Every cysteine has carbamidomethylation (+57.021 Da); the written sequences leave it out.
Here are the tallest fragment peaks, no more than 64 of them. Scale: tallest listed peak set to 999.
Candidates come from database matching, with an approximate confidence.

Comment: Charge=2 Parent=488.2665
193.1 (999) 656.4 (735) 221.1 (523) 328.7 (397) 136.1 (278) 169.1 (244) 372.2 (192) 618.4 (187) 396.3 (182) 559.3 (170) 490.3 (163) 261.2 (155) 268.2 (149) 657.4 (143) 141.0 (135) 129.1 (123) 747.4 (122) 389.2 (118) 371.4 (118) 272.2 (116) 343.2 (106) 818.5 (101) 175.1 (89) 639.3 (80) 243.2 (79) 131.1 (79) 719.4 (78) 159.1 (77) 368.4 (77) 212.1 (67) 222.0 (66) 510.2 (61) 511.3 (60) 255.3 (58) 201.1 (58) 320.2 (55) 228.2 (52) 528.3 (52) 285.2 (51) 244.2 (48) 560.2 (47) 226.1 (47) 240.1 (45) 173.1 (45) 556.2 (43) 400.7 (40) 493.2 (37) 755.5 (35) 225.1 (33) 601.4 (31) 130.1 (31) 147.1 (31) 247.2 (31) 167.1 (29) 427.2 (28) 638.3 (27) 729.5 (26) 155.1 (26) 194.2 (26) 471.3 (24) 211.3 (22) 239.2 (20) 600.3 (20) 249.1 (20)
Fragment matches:
y1 +K 147.1
y2 +N 261.2
y3 +Q 389.2
y5 +AV 559.3
y6 +P 656.4
y6++ 328.7
y7 +V 755.5
b2 +GY 221.1
b3 +V 320.2
y1-H2O 129.1
y2-H2O 243.2
y3-NH3 372.2
y6-NH3 639.3
a2 193.1
imm(Y) 136.1
y5 isotope 560.2
y6 isotope 657.4
Best match: GYVPAVQNK
Reliability: high
Runners-up: none close
Elemental formula: C44H70N12O13 | Explained intensity: 56% | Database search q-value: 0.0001 | Source protein: DNA-directed RNA polymerase subunit alpha (rpoA, A0QSL8) | Protein's organism: Mycolicibacterium smegmatis | Order not fixed by the main ion series: G1-Y2, A5-V6

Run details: Biological source: Mycolicibacterium smegmatis. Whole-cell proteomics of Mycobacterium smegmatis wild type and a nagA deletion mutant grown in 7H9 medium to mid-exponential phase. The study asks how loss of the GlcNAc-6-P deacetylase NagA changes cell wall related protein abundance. The sample: material: whole cells; medium: Middlebrook 7H9; time: mid-exponential phase (OD600 0.8); genotype: wild type. Enzyme: trypsin. Tandem mass spectra were obtained on Orbitrap Fusion. Low-resolution MS/MS; allow 0.5 m/z on fragment masses.